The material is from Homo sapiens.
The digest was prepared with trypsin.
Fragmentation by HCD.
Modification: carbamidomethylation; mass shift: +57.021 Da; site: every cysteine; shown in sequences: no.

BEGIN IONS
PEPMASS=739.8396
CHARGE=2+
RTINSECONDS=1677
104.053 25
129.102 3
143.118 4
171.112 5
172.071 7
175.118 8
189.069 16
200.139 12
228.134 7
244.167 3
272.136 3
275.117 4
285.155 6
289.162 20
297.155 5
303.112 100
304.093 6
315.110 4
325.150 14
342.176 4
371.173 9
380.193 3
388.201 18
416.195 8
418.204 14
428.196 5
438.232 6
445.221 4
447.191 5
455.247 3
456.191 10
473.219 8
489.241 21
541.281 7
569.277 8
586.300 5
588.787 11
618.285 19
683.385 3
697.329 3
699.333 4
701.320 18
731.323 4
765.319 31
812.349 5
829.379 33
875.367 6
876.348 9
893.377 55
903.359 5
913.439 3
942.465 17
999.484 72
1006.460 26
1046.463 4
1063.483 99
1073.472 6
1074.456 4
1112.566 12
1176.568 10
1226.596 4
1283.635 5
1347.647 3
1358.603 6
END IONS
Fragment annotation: 303.11 (b3), 1063.48 (y9), 999.48 (y9-CH4SO), 893.38 (y7), 829.38 (y7-CH4SO), 765.32 (y6), 1006.46 (y8), 104.05 (Imm-M), 489.24 (y4), 289.16 (y2), 618.29 (y5), 388.20 (a4), 701.32 (y6-CH4SO), 942.47 (y8-CH4SO), 189.07 (b2), 418.20 (y3), 200.14 (internal NL-CO), 1112.57 (y10-CH4SO), 588.79 (y10^2), 456.19 (b5-NH3), 1176.57 (y10), 876.35 (y7-NH3), 416.20 (b4), 175.12 (y1), 569.28 (b6-NH3), 473.22 (b5), 228.13 (internal NL), 172.07 (internal GN), 285.16 (internal GNL), 875.37 (y7-H2O), 1283.64 (y12-CH4SO), 171.11 (internal LG), 447.19 (y7^2), 586.30 (b6), 143.12 (internal LG-CO), 1046.46 (y9-NH3), 445.22 (a5), 275.12 (a3), 342.18 (internal GNLG), 731.32 (p-NH3^2), 272.14 (y2-NH3), 697.33 (b7-NH3)
Peptide: MGNLGLQM[Oxidation]EAENR
Confidence in the match: very strong, 99%
Elemental formula: C58H99N19O22S2 | Calculated mass: 1477.6653 Da | Share of listed intensity explained: 87% | Species: Homo sapiens